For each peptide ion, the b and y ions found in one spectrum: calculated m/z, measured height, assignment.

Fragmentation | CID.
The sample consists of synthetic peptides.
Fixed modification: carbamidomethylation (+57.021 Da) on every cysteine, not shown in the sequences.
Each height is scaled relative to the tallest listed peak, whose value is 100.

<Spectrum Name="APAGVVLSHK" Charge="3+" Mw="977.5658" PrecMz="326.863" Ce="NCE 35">
<moz>169.097 242.648 292.182 297.156 370.227 371.204 396.224 405.745 454.272 484.288 495.293 583.356</moz>
<int>6.5 9.7 4.8 6.5 3.2 14.5 12.9 53.2 100.0 12.9 8.1 1.6</int>
<label>"b2+" "y4++" "y5++" "b4+" "y7++" "y3+" "b5+" "y8++" "y9++" "y4+" "b6+" "y5+"</label>
</Spectrum>

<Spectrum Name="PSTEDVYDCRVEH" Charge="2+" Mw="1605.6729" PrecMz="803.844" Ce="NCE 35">
<moz>285.119 384.188 408.177 415.182 530.209 539.243 540.289 596.756 612.253 629.278 661.788 700.320 711.801 726.309 755.317 792.341 815.346 907.368 978.410 1067.399 1077.478 1192.505 1223.500 1321.548 1322.568 1422.595 1451.611 1509.627</moz>
<int>4.0 2.0 2.0 9.0 32.0 4.0 8.0 7.0 7.0 12.0 12.0 100.0 43.0 25.0 44.0 6.0 24.0 48.0 80.0 4.0 54.0 20.0 8.0 6.0 20.0 4.0 64.0 1.0</int>
<label>"y2+" "y3+" "y6++" "b4+" "b5+" "y8++" "y4+" "y9++" "b10++" "b6+" "b11++" "y5+" "y11++" "b12++" "y12++" "b7+" "y6+" "b8+" "y7+" "b9+" "y8+" "y9+" "b10+" "y10+" "b11+" "y11+" "b12+" "y12+"</label>
</Spectrum>

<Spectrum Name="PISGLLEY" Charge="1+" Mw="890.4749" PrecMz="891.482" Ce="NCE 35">
<moz>298.176 311.124 355.198 424.208 468.282 581.366 594.313 681.345 710.408 794.429</moz>
<int>7.0 2.0 12.0 2.0 43.0 61.0 2.0 10.0 100.0 1.0</int>
<label>"b3+" "y2+" "b4+" "y3+" "b5+" "b6+" "y5+" "y6+" "b7+" "y7+"</label>
</Spectrum>

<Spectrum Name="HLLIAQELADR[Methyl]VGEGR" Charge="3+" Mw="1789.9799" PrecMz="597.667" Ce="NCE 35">
<moz>232.140 251.150 344.198 364.234 401.712 403.232 459.774 477.318 493.773 495.293 517.273 548.355 558.294 622.323 637.864 657.842 676.414 687.390 714.384 715.909 770.926 780.431 802.417 805.457 808.941 827.468 918.541</moz>
<int>4.0 12.0 5.0 3.0 2.0 1.0 1.0 4.0 4.0 1.0 2.0 3.0 2.0 3.0 2.0 9.0 1.0 5.0 18.0 2.0 100.0 10.0 2.0 3.0 2.0 23.0 2.0</int>
<label>"y2+" "b2+" "y6++" "b3+" "y7++" "b7++" "b8++" "b4+" "y9++" "b9++" "y5+" "b5+" "y10++" "y11++" "b11++" "y12++" "b6+" "y6+" "y13++" "b13++" "y14++" "b14++" "y7+" "b7+" "b15++" "y15++" "b8+"</label>
</Spectrum>

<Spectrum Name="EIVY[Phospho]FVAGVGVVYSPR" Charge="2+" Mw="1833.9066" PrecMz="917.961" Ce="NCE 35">
<moz>272.172 342.202 359.204 522.267 552.314 585.232 621.336 720.404 732.300 747.363 777.425 796.897 831.369 853.439 876.494 902.406 933.515 959.427 1004.552 1058.496 1103.621 1115.517 1214.586 1250.689 1313.654 1476.717 1493.719 1563.750 1592.787</moz>
<int>3.0 2.0 22.0 17.0 1.0 2.0 33.0 10.0 9.0 4.0 100.0 4.0 13.0 10.0 12.0 25.0 31.0 14.0 16.0 67.0 5.0 13.0 20.0 6.0 14.0 32.0 3.0 6.0 2.0</int>
<label>"y2+" "b3+" "y3+" "y4+" "y11++" "b4+" "y5+" "y6+" "b5+" "y13++" "y7+" "y14++" "b6+" "y15++" "y8+" "b7+" "y9+" "b8+" "y10+" "b9+" "y11+" "b10+" "b11+" "y12+" "b12+" "b13+" "y13+" "b14+" "y14+"</label>
</Spectrum>

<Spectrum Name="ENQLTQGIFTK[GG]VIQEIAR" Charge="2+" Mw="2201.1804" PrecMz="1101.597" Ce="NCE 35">
<moz>359.240 372.151 485.235 488.283 586.283 616.341 659.878 687.854 714.342 716.420 729.425 737.388 771.363 793.930 808.960 828.494 859.483 884.447 916.025 979.023 980.055 1014.542 1031.516 1037.076 1070.632 1132.563 1171.679 1318.748 1374.701 1431.832 1473.770 1488.853 1586.854 1616.912 1714.912 1717.960 1831.044 1843.955 1957.039 1959.102</moz>
<int>8.0 5.0 4.0 17.0 5.0 37.0 1.0 1.0 3.0 2.0 43.0 2.0 4.0 2.0 4.0 45.0 15.0 10.0 13.0 1.0 7.0 5.0 6.0 12.0 28.0 4.0 41.0 100.0 7.0 17.0 5.0 77.0 11.0 26.0 4.0 28.0 5.0 4.0 5.0 4.0</int>
<label>"y3+" "b3+" "b4+" "y4+" "b5+" "y5+" "y10++" "b11++" "b6+" "y11++" "y6+" "b12++" "b7+" "b13++" "y13++" "y7+" "y14++" "b8+" "y15++" "b16++" "y16++" "b17++" "b9+" "y17++" "y8+" "b10+" "y9+" "y10+" "b11+" "y11+" "b12+" "y12+" "b13+" "y13+" "b14+" "y14+" "y15+" "b15+" "b16+" "y16+"</label>
</Spectrum>

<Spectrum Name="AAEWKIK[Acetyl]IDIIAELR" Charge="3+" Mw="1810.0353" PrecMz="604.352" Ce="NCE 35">
<moz>175.119 244.645 272.124 288.203 293.653 301.187 350.195 357.729 415.243 417.246 435.248 458.203 471.785 488.283 491.790 549.303 556.837 586.298 601.367 613.379 662.387 677.427 697.906 699.382 714.451 762.427 770.466 818.969 829.478 834.988 869.488 870.506 942.562 982.572 1097.599 1210.683</moz>
<int>3.0 4.0 6.0 19.0 1.0 6.0 2.0 5.0 3.0 29.0 33.0 6.0 16.0 100.0 36.0 46.0 36.0 68.0 8.0 3.0 58.0 10.0 19.0 8.0 16.0 13.0 42.0 7.0 26.0 51.0 13.0 8.0 14.0 10.0 13.0 8.0</int>
<label>"y1+" "y4++" "b3+" "y2+" "b5++" "y5++" "b6++" "y6++" "y7++" "y3+" "b7++" "b4+" "y8++" "y4+" "b8++" "b9++" "y9++" "b5+" "y5+" "y10++" "b11++" "y11++" "b12++" "b6+" "y6+" "b13++" "y12++" "b14++" "y7+" "y13++" "b7+" "y14++" "y8+" "b8+" "b9+" "b10+"</label>
</Spectrum>